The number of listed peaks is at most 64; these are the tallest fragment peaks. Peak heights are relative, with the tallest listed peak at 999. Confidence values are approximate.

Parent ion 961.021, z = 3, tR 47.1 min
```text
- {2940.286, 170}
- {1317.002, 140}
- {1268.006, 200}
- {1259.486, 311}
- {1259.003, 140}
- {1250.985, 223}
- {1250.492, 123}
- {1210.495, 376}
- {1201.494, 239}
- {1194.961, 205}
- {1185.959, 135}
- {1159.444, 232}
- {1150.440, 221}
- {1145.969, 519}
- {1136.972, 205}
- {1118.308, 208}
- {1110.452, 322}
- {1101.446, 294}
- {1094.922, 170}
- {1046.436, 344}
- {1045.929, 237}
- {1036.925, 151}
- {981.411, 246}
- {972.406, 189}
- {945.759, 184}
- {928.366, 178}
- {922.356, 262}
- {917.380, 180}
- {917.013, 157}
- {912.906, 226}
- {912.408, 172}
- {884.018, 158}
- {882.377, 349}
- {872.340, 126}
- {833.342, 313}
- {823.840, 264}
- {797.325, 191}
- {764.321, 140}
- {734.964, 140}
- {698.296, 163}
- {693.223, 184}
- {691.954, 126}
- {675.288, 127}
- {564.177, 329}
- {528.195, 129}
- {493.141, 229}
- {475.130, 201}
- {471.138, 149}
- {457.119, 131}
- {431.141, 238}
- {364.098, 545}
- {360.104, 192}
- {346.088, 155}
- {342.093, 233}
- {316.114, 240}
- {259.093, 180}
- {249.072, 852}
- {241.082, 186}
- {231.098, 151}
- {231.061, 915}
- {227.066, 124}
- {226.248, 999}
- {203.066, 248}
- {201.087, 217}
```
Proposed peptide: EEDDSDKSKSEVDEAVS(+79.97)EEEAEDDD [strong, 90%]
Mods: phosphorylation on S17
Matched intensity: 68%
Bonds covered: 10 of 24
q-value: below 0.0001
Measured neutral mass: 2880.041 Da
Order taken from the database: D3-E11, D13-E14, A15-V16, S17-E19
Ions assigned: y2+ (249.072); y3+ (364.098); y4+ (493.141); y5+ (564.177); y6+ (693.223); y9+ (1118.308); b2+ (259.093); b11+ (1250.492); b12++ (675.288); b14++ (797.325); b16++ (882.377); b19++ (1094.922); b20++ (1159.444); b21++ (1194.961); b22++ (1259.486); b23++ (1317.002); y2-H2O+ (231.061); y3-H2O+ (346.088); y4-H2O+ (475.130); b2-H2O+ (241.082); b4-H2O+ (471.138); b15-H2O++ (823.840); b18-H3PO4++ (981.411); b19-H3PO4++ (1045.929); b20-H3PO4++ (1110.452); b20-H2O++ (1150.440); b21-H3PO4++ (1145.969); b21-H2O++ (1185.959); b22-H3PO4++ (1210.495); b22-NH3++ (1250.985); b23-H3PO4++ (1268.006); a2+ (231.098); precursor-H3PO4+++ (928.366); EA internal (201.087); DS internal (203.066); DEA internal (316.114); EDD-H2O internal (342.093); EDD internal (360.104); AEDD internal (431.141); b19-H3PO4++ iso1 (1046.436)

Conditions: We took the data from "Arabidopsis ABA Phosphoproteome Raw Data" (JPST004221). This one is from Arabidopsis thaliana. Sample details: strain: Col-0; genotype: wild type; material: root; treatment: abscisic acid (ABA); dose: 50 µM; time: 0 min; extract: phosphopeptide enrichment (HAMMOC). Protease used: trypsin. Spectra from Q Exactive, fragmentation method HCD.